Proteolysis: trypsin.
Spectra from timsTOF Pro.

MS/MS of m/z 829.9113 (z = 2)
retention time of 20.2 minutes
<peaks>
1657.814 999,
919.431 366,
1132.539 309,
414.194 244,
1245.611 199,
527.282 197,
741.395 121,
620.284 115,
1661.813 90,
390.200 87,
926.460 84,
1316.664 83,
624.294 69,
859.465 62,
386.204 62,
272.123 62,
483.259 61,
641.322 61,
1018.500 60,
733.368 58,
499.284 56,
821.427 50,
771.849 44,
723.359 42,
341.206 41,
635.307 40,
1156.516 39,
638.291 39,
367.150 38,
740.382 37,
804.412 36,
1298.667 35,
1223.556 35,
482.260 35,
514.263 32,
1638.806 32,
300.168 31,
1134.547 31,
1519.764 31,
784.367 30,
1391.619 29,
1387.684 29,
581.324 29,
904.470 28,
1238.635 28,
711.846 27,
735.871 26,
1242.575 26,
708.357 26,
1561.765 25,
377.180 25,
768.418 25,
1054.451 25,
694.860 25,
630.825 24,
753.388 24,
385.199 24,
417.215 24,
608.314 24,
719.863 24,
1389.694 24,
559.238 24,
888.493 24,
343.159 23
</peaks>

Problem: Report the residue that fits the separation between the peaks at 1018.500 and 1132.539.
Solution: The gap amounts to 114.039; the matching residue is asparagine (N) at residue mass 114.043.

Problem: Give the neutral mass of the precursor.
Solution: M = (m/z − 1.00728) × 2 = 1657.808 Da.

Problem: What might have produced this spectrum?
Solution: GDVAALNVDALTEDQK (99%)

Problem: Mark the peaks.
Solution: 390.200 (y3), 620.284 (y5), 733.368 (y6), 804.412 (y7), 919.431 (y8), 1018.500 (y9), 1132.539 (y10), 1245.611 (y11), 1316.664 (y12), 1387.684 (y13), 272.123 (b3), 343.159 (b4), 414.194 (b5), 527.282 (b6), 641.322 (b7), 740.382 (b8), 926.460 (b10), 1298.667 (y12-H2O), 624.294 (b7-NH3), 723.359 (b8-NH3), 386.204 (a5), 499.284 (a6)

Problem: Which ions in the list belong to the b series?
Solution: b3, b4, b5, b6, b7, b8 and b10.

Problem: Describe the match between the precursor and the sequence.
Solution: The calculated m/z equals 829.9152; accordingly, the error equals -4.7 ppm.

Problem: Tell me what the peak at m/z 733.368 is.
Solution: What appears at m/z 733.368 is y6, namely the last 6 residues (LTEDQK), charge 1+.

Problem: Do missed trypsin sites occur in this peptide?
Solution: None were missed.